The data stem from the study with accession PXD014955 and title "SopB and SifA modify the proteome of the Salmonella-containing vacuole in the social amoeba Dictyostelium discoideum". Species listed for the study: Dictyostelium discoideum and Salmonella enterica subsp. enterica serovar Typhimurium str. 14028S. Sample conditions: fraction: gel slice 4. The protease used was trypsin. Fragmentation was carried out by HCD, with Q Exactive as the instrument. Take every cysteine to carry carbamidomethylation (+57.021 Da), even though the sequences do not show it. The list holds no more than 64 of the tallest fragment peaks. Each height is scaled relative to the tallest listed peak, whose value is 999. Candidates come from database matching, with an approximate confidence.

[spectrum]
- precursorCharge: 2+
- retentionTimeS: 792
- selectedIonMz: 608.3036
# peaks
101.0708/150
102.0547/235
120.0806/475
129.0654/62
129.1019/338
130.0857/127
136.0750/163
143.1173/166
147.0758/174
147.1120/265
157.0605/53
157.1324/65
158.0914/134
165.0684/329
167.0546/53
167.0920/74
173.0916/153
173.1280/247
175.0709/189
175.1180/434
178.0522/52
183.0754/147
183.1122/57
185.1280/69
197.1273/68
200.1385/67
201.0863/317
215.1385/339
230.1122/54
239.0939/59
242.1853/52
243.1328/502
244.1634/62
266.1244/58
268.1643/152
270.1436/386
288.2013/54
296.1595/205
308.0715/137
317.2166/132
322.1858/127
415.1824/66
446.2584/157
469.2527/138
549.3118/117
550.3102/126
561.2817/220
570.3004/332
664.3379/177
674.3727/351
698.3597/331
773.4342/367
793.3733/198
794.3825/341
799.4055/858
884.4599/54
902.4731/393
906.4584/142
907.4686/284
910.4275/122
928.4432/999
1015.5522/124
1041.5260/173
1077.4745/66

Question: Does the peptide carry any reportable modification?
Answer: Nope.

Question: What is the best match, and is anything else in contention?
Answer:
1) SSIETQTFFR: 99%

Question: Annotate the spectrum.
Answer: 101.0708 is immonium Q, 102.0547 is immonium E, 120.0806 is immonium F, 147.0758 is a2+, 157.0605 is b2-H2O+, 158.0914 is y1-NH3+, 175.0709 is b2+, 175.1180 is y1+, 270.1436 is b3-H2O+, 322.1858 is y2+, 469.2527 is y3+, 570.3004 is y4+, 698.3597 is y5+, 799.4055 is y6+, 928.4432 is y7+, 1041.5260 is y8+
Probable co-eluting peptide: EAIQVIDEGIK (2+), giving 147.1120 is y1+, 201.0863 is b2+, 317.2166 is y3+, 446.2584 is y4+, 561.2817 is y5+, 674.3727 is y6+, 773.4342 is y7+